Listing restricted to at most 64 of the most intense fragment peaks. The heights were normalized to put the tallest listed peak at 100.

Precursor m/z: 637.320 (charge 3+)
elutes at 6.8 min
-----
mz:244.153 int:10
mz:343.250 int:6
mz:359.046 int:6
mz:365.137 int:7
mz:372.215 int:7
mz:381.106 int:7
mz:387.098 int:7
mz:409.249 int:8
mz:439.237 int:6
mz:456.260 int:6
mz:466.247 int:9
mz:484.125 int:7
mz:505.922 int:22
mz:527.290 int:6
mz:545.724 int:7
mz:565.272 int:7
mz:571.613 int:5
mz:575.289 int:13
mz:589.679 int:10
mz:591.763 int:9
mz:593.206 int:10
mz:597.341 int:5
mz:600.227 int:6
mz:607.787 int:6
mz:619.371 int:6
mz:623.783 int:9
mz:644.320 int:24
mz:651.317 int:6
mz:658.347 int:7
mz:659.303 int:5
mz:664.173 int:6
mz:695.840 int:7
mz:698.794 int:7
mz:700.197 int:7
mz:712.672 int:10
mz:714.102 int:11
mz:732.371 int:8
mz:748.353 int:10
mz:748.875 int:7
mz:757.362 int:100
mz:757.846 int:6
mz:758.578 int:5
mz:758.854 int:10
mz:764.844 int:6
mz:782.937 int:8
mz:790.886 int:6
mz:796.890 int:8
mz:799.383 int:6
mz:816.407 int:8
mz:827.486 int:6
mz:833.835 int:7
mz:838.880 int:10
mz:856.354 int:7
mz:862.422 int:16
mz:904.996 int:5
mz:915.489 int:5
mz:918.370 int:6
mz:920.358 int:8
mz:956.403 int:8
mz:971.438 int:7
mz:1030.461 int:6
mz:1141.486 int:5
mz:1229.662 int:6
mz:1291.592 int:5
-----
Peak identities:
575.289,y14^3
644.320,y10^2
748.353,y12-18^2
757.362,y12^2
816.407,b14-17^2
862.422,y14^2
1030.461,y8
1141.486,y9-18
Candidates: {"SVPIPEKEIEC(cam)TQHSR": "90%"}
Formula: C80H132N24O28S
Monoisotopic mass: 1908.9364 Da
Intensity explained: 30%
Bonds covered: 4 of 15
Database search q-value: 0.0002

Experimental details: The material is from Mus musculus. Sample conditions: method: nanoLC-MS/MS, timsTOF Pro. Protein digestion was performed with trypsin.